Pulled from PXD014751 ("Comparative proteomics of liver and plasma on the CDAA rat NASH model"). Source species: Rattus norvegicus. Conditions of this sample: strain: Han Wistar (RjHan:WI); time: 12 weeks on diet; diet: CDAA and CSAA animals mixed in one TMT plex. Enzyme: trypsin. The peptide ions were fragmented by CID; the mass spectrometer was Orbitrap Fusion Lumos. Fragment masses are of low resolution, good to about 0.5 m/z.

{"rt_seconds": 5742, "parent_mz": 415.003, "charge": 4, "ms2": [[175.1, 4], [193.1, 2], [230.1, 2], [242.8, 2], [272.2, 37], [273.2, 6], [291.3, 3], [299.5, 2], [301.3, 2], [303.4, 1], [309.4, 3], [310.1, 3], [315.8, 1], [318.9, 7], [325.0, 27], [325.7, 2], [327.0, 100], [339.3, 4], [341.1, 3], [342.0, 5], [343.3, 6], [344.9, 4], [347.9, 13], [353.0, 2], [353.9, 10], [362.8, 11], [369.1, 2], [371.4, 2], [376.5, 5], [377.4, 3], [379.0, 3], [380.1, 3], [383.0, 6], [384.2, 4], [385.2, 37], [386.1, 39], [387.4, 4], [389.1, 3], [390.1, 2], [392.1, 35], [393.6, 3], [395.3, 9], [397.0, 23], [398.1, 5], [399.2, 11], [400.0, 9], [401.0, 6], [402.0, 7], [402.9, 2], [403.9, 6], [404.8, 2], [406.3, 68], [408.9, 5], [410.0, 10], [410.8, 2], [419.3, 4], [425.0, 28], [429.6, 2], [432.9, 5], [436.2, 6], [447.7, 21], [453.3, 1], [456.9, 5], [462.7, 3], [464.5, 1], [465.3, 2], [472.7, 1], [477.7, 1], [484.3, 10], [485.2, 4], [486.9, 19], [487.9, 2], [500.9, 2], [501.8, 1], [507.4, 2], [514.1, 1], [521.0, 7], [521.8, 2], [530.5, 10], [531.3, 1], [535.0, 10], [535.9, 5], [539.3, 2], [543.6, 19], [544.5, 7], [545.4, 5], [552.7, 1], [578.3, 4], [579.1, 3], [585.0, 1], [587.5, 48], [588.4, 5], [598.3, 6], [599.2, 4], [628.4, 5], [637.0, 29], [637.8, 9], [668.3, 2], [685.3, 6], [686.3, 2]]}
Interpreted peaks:
- y1 +R, 175.1
- y2 +P, 272.2
- y3 +L, 385.2
- y4 +V, 484.3
- y5 +N, 598.3
- y6 +S, 685.3
- b2^2 +(+229.16)-K(+229.16)H, 362.8
- b4^2 +FT, 486.9
- b5^2 +S, 530.5
- b6^3 +N, 392.1
- b7^2 +V, 637.0
- b7^3, 425.0
- b5^3 or b2-H2O^2, 353.9
- b1 or b6^2, 587.5
- y4 iso1, 485.2
- y6 iso1, 686.3
Putative IDs:
- (+229.16)-K(+229.16)HFTSNVLPR, 0.99
Molecular formula: C70[13C]8H127N19[15N]2O18; Monoisotopic mass: 1655.9877 Da; Share of listed intensity explained: 33%; Cleavages seen: 7 of 9; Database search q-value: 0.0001; Source protein: 1,4-alpha-glucan branching enzyme (Gbe1, A0A0G2JTB2); Precursor neutral mass: 1655.983 Da